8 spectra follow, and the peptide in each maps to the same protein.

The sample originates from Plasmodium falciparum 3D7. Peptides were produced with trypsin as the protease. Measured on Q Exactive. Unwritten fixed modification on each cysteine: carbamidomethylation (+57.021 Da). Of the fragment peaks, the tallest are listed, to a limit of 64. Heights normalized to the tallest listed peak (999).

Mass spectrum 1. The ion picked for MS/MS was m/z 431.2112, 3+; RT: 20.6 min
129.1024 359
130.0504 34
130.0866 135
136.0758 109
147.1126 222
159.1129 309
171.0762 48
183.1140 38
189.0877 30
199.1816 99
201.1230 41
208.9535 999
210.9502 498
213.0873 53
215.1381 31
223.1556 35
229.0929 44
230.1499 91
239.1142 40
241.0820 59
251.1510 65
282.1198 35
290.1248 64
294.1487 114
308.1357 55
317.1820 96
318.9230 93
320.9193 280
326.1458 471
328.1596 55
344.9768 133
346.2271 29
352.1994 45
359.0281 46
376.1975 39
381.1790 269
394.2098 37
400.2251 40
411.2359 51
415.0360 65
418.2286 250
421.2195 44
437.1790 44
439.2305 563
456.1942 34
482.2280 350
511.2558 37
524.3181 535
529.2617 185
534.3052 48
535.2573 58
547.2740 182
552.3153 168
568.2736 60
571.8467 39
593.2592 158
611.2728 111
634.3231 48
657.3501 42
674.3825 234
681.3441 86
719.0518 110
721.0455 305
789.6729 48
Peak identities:
| m/z | ion |
|---|---|
| 147.1126 | y1 |
| 294.1487 | y2 |
| 381.1790 | y3 |
| 482.2280 | y4 |
| 611.2728 | y5 |
| 189.0877 | b2 |
| 326.1458 | b3 |
| 439.2305 | b4 |
| 552.3153 | b5 |
| 129.1024 | y1-H2O |
| 130.0866 | y1-NH3 |
| 230.1499 | y2-CH4SO |
| 317.1820 | y3-CH4SO |
| 418.2286 | y4-CH4SO |
| 547.2740 | y5-CH4SO |
| 593.2592 | y5-H2O |
| 171.0762 | b2-H2O |
| 308.1357 | b3-H2O |
| 421.2195 | b4-H2O |
| 534.3052 | b5-H2O |
| 411.2359 | a4 |
| 524.3181 | a5 |
| 352.1994 | int THL |
Assignment: STHLLEETSM[Oxidation]K
Certainty: 99%
Close rivals: none

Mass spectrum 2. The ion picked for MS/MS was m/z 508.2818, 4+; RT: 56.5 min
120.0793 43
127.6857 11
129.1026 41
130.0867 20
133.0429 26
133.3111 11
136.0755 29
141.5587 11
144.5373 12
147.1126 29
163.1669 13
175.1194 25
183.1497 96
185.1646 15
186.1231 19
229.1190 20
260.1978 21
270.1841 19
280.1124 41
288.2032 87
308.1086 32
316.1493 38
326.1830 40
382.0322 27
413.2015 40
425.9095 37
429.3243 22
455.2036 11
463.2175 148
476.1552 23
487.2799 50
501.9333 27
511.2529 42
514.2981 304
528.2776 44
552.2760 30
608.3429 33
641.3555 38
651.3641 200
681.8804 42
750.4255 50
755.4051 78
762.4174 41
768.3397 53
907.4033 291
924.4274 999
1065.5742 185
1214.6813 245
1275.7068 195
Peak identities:
| m/z | ion |
|---|---|
| 175.1194 | y1 |
| 288.2032 | y2 |
| 514.2981 | y4 |
| 651.3641 | y5 |
| 326.1830 | y5++ |
| 750.4255 | y6 |
| 1065.5742 | y9 |
| 1275.7068 | y11 |
| 425.9095 | y11+++ |
| 186.1231 | b2 |
| 528.2776 | b5 |
| 641.3555 | b6 |
| 755.4051 | b7 |
| 511.2529 | b5-NH3 |
| 316.1493 | int LSD |
| 413.2015 | int PLSD |
Assignment: GKVENINPLSDIVHPELR
Certainty: 99%
Close rivals: none

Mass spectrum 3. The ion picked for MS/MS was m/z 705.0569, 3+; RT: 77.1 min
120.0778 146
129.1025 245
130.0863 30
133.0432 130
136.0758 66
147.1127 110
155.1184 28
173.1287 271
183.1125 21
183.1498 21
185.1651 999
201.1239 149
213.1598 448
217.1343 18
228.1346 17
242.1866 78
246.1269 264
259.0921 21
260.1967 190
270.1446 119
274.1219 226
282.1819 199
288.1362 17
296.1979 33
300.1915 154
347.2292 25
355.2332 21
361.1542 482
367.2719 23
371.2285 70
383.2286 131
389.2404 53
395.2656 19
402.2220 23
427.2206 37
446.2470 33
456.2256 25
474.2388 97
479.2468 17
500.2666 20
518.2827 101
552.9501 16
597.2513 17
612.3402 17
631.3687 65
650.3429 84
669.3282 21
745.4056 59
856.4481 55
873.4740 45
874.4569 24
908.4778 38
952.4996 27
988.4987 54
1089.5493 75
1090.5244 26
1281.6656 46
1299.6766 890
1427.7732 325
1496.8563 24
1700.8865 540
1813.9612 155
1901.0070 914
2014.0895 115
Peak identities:
| m/z | ion |
|---|---|
| 147.1127 | y1 |
| 260.1967 | y2 |
| 389.2404 | y3 |
| 518.2827 | y4 |
| 631.3687 | y5 |
| 745.4056 | y6 |
| 873.4740 | y7 |
| 988.4987 | y8 |
| 1089.5493 | y9 |
| 1299.6766 | y11 |
| 650.3429 | y11++ |
| 1427.7732 | y12 |
| 1700.8865 | y14 |
| 1813.9612 | y15 |
| 1901.0070 | y16 |
| 2014.0895 | y17 |
| 213.1598 | b2 |
| 300.1915 | b3 |
| 129.1025 | y1-H2O |
| 130.0863 | y1-NH3 |
| 242.1866 | y2-H2O |
| 371.2285 | y3-H2O |
| 500.2666 | y4-H2O |
| 856.4481 | y7-NH3 |
| 1281.6656 | y11-H2O |
| 282.1819 | b3-H2O |
| 395.2656 | b4-H2O |
| 612.3402 | b11-NH3++ |
| 185.1651 | a2 |
| 173.1287 | int LS-CO |
| 183.1125 | int LS-H2O |
| 201.1239 | int LS |
| 228.1346 | int NI |
| 246.1269 | int IC-CO |
| 259.0921 | int EE |
| 274.1219 | int IC |
| 361.1542 | int SIC |
| 427.2206 | int PLTD |
| 474.2388 | int LSIC |
| 133.0432 | immonium C(cam) |
Assignment: VLSICIKPLTDQNIEELK
Certainty: 99%
Close rivals: none

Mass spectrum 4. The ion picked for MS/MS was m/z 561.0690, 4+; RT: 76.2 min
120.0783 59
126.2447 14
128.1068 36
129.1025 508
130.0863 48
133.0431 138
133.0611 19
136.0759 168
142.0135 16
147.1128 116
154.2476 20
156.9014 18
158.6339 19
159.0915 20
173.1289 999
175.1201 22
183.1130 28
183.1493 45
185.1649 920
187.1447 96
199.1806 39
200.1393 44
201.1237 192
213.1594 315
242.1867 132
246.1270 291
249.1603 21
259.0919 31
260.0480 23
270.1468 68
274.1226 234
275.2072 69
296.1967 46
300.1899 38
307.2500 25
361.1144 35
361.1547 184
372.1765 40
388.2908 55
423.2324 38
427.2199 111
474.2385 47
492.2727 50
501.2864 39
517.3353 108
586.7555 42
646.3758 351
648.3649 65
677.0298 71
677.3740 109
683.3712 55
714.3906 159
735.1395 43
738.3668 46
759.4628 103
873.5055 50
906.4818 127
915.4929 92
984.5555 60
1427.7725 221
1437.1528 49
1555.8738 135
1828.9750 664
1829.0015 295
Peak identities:
| m/z | ion |
|---|---|
| 147.1128 | y1 |
| 275.2072 | y2 |
| 388.2908 | y3 |
| 517.3353 | y4 |
| 646.3758 | y5 |
| 759.4628 | y6 |
| 873.5055 | y7 |
| 501.2864 | y8++ |
| 1427.7725 | y12 |
| 714.3906 | y12++ |
| 1555.8738 | y13 |
| 1828.9750 | y15 |
| 677.0298 | y17+++ |
| 213.1594 | b2 |
| 300.1899 | b3 |
| 129.1025 | y1-H2O |
| 130.0863 | y1-NH3 |
| 492.2727 | y8-H2O++ |
| 906.4818 | y15-NH3++ |
| 185.1649 | a2 |
| 173.1289 | int LS-CO |
| 183.1130 | int LS-H2O |
| 201.1237 | int LS |
| 242.1867 | int IK |
| 246.1270 | int IC-CO |
| 259.0919 | int EE |
| 274.1226 | int IC |
| 361.1547 | int SIC |
| 372.1765 | int IEE |
| 427.2199 | int PLTD |
| 474.2385 | int LSIC |
| 133.0431 | immonium C(cam) |
Assignment: VLSICIKPLTDQNIEELKK
Certainty: 99%
Close rivals: none

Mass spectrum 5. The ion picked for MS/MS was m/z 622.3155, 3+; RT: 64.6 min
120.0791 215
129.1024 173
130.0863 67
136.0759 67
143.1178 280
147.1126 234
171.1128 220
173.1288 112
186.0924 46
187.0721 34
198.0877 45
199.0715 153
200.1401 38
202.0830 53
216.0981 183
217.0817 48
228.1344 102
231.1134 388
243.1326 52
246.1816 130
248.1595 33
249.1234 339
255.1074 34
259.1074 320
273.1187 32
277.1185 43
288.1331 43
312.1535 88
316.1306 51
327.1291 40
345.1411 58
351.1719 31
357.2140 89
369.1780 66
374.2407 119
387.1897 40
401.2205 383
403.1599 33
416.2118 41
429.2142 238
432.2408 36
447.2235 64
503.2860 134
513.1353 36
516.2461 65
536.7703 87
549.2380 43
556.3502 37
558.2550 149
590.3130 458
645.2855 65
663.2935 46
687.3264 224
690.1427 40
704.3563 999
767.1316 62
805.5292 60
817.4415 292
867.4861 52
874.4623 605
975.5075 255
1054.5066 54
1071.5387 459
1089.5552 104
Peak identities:
| m/z | ion |
|---|---|
| 147.1126 | y1 |
| 246.1816 | y2 |
| 374.2407 | y3 |
| 503.2860 | y4 |
| 590.3130 | y5 |
| 704.3563 | y6 |
| 817.4415 | y7 |
| 874.4623 | y8 |
| 975.5075 | y9 |
| 1089.5552 | y10 |
| 277.1185 | b2 |
| 447.2235 | b4 |
| 663.2935 | b6 |
| 129.1024 | y1-H2O |
| 130.0863 | y1-NH3 |
| 357.2140 | y3-NH3 |
| 687.3264 | y6-NH3 |
| 1071.5387 | y10-H2O |
| 536.7703 | y10-NH3++ |
| 259.1074 | b2-H2O |
| 316.1306 | b3-H2O |
| 429.2142 | b4-H2O |
| 558.2550 | b5-H2O |
| 645.2855 | b6-H2O |
| 249.1234 | a2 |
| 143.1178 | int GL-CO |
| 171.1128 | int GL |
| 198.0877 | int NT-H2O |
| 199.0715 | int ES-H2O |
| 200.1401 | int IN-CO |
| 202.0830 | int NS |
| 216.0981 | int NT |
| 217.0817 | int ES |
| 228.1344 | int IN |
| 243.1326 | int LE |
| 255.1074 | int NTG-H2O |
| 273.1187 | int NTG |
| 327.1291 | int SEQ-H2O |
| 345.1411 | int SEQ |
| 387.1897 | int GLES |
| 416.2118 | int SINT |
| 120.0791 | immonium F |
Assignment: EFGLESINTGLNSEQVK
Certainty: 99%
Close rivals: none

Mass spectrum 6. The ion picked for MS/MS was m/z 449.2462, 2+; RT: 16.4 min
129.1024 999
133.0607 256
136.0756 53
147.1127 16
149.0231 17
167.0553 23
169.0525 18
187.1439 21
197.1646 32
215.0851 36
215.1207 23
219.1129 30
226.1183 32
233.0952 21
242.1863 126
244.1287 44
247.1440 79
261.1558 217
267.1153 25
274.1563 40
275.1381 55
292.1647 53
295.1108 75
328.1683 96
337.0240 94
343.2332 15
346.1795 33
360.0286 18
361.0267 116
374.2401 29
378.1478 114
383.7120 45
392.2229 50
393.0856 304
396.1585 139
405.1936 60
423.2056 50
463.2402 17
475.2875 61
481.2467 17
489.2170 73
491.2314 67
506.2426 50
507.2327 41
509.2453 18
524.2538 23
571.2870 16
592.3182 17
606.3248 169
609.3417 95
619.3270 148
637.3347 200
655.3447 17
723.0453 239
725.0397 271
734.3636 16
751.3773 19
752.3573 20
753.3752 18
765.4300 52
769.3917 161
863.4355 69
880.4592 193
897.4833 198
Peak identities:
| m/z | ion |
|---|---|
| 133.0607 | y1 |
| 261.1558 | y2 |
| 374.2401 | y3 |
| 475.2875 | y4 |
| 606.3248 | y5 |
| 769.3917 | y6 |
| 292.1647 | b2 |
| 423.2056 | b3 |
| 524.2538 | b4 |
| 637.3347 | b5 |
| 765.4300 | b6 |
| 244.1287 | y2-NH3 |
| 751.3773 | y6-H2O |
| 752.3573 | y6-NH3 |
| 274.1563 | b2-H2O |
| 275.1381 | b2-NH3 |
| 405.1936 | b3-H2O |
| 506.2426 | b4-H2O |
| 619.3270 | b5-H2O |
| 609.3417 | a5 |
| 897.4833 | prec |
| 328.1683 | int MTI-H2O |
| 343.2332 | int TIK |
| 346.1795 | int MTI |
| 378.1478 | int YMT-H2O |
| 396.1585 | int YMT |
| 509.2453 | int YMTI |
| 136.0756 | immonium Y |
Assignment: KYMTIKN
Certainty: 99%
Close rivals: none

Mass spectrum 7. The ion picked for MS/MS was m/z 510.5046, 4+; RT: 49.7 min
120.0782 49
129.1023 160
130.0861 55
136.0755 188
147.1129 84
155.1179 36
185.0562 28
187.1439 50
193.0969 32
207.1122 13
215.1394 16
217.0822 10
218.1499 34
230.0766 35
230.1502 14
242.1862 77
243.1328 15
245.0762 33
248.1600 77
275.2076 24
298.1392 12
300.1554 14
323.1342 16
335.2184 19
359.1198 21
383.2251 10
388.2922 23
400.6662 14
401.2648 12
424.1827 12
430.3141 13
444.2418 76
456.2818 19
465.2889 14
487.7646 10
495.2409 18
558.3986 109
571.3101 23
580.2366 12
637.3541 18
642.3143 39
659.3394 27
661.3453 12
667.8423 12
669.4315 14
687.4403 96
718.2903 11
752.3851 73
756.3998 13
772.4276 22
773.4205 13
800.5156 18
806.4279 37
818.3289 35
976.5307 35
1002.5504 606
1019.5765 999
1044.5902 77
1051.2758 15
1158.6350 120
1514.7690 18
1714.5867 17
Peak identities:
| m/z | ion |
|---|---|
| 147.1129 | y1 |
| 275.2076 | y2 |
| 388.2922 | y3 |
| 558.3986 | y5 |
| 687.4403 | y6 |
| 800.5156 | y7 |
| 465.2889 | y8++ |
| 1044.5902 | y9 |
| 1158.6350 | y10 |
| 661.3453 | y11++ |
| 230.0766 | b2 |
| 718.2903 | b7 |
| 129.1023 | y1-H2O |
| 130.0861 | y1-NH3 |
| 669.4315 | y6-H2O |
| 335.2184 | y6-H2O++ |
| 456.2818 | y8-H2O++ |
| 571.3101 | y10-NH3++ |
| 300.1554 | int LEG |
| 359.1198 | int NDE |
| 136.0755 | immonium Y |
Assignment: DNKTSDGYNDELEGILKK
Certainty: 99%
Close rivals: none

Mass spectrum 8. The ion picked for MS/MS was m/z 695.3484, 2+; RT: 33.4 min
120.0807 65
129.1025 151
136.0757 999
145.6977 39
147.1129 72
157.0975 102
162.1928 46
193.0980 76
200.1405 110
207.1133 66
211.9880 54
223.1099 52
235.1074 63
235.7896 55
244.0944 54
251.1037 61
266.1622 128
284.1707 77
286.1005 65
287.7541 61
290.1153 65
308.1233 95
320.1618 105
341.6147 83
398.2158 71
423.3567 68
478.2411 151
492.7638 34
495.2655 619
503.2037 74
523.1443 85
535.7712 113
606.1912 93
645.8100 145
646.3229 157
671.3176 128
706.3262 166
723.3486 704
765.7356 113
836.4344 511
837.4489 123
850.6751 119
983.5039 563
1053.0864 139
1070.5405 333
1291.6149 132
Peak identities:
| m/z | ion |
|---|---|
| 147.1129 | y1 |
| 284.1707 | y2 |
| 398.2158 | y3 |
| 495.2655 | y4 |
| 723.3486 | y6 |
| 836.4344 | y7 |
| 983.5039 | y8 |
| 1070.5405 | y9 |
| 535.7712 | y9++ |
| 645.8100 | y11++ |
| 157.0975 | b2 |
| 320.1618 | b3 |
| 266.1622 | y2-H2O |
| 478.2411 | y4-NH3 |
| 706.3262 | y6-NH3 |
| 129.1025 | a2 |
| 207.1133 | int SF-CO |
| 235.1074 | int SF |
| 251.1037 | int YS |
| 290.1153 | int GYS-H2O |
| 308.1233 | int GYS |
| 120.0807 | immonium F |
| 136.0757 | immonium Y |
Assignment: VGYSFINNPNHK
Certainty: 99%
Close rivals: none

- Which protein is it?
  P-type sodium-transporting ATPase4 (ATP4, A0A143ZZK9).

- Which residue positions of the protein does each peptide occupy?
  EFGLESINTGLNSEQVK (130-146), VGYSFINNPNHK (587-598), STHLLEETSMK (662-672), VLSICIKPLTDQNIEELK (704-721), VLSICIKPLTDQNIEELKK (704-722), GKVENINPLSDIVHPELR (1094-1111), DNKTSDGYNDELEGILKK (1134-1151), KYMTIKN (1258-1264).

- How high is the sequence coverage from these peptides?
  Coverage by residue: 102 of 1264 (8%).